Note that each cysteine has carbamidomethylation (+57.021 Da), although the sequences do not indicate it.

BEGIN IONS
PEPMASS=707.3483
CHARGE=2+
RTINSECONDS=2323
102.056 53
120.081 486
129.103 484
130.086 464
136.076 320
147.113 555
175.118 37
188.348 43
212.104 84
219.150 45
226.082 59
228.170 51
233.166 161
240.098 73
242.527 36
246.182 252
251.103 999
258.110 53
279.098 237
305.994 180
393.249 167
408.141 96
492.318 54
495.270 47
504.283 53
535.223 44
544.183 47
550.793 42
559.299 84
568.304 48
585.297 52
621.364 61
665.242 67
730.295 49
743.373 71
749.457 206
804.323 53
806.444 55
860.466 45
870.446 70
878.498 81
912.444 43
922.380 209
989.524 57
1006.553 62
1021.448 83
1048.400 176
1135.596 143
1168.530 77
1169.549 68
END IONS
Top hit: DYEQEKEVFVK - 99%
PTMs: none | Chemical formula: C64H96N14O22 | Calculated monoisotopic mass: 1412.6824 Da | Precursor mass error: -0.2 ppm | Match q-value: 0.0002 | Precursor neutral mass: 1412.682 Da | Order taken from the database: D1-Y2
Assigned peaks: [(251.103, "a2"), (147.113, "y1"), (120.081, "imm. F"), (129.103, "y1-H2O"), (130.086, "y1-NH3"), (136.076, "imm. Y"), (246.182, "y2"), (279.098, "b2"), (922.380, "b7"), (749.457, "y6"), (393.249, "y3"), (1135.596, "y9"), (408.141, "b3"), (559.299, "y9-H2O²⁺"), (1021.448, "b8"), (878.498, "y7"), (240.098, "EQ-H2O internal"), (665.242, "b5"), (1006.553, "y8"), (621.364, "y5"), (989.524, "y8-NH3"), (492.318, "y4"), (504.283, "KEVF internal"), (258.110, "EQ internal"), (102.056, "imm. E"), (228.170, "y2-H2O"), (568.304, "y9²⁺"), (495.270, "y8-NH3²⁺")]

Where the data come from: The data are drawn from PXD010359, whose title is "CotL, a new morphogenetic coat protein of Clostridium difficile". The sample comes from Clostridioides difficile 630. Conditions of this sample: strain: 630; material: spores; extract: total spore proteins, urea 8 M. Digestion protease: trypsin. The instrument was Q Exactive HF, and the fragmentation method was HCD.